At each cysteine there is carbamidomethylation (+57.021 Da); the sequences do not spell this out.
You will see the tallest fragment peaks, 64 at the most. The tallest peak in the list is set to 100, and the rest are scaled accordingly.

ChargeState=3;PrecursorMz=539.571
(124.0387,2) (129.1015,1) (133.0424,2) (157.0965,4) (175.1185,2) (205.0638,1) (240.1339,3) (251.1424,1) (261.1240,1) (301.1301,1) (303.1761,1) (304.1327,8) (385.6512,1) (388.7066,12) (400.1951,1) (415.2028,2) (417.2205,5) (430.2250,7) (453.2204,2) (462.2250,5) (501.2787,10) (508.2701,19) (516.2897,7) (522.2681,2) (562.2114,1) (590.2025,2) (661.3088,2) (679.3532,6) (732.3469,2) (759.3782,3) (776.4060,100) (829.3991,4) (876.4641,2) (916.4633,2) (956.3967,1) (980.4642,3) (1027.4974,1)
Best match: CEYHPTPACPQTR 0.90
Formula: C67H101N21O22S2; Share of listed intensity explained: 14%; Species: Mycobacterium tuberculosis; Precursor neutral mass: 1615.691 Da; Stretches of unproven order: C1-H4, P5-T6, P10-T12
Annotated peaks: 501.2787 (y4); 829.3991 (y7); 590.2025 (b4); 661.3088 (y5); 175.1185 (y1); 415.2028 (y7++); 732.3469 (y6); 133.0424 (a1); 956.3967 (b8); 562.2114 (a4); 385.6512 (b6-H2O++); 1027.4974 (y9); 251.1424 (y4++)
Looks chimeric with: VGM[Oxidation]PYVNQR/2 at m/z 540.27, with 157.0965 (b2); 303.1761 (y2); 304.1327 (b3); 417.2205 (y3); 516.2897 (y4); 679.3532 (y5); 776.4060 (y6); 980.4642 (y8)

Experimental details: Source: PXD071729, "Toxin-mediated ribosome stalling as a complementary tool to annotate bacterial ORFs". Species of origin: Mycobacterium tuberculosis H37Rv. The protease here was trypsin. Acquired on Orbitrap Eclipse.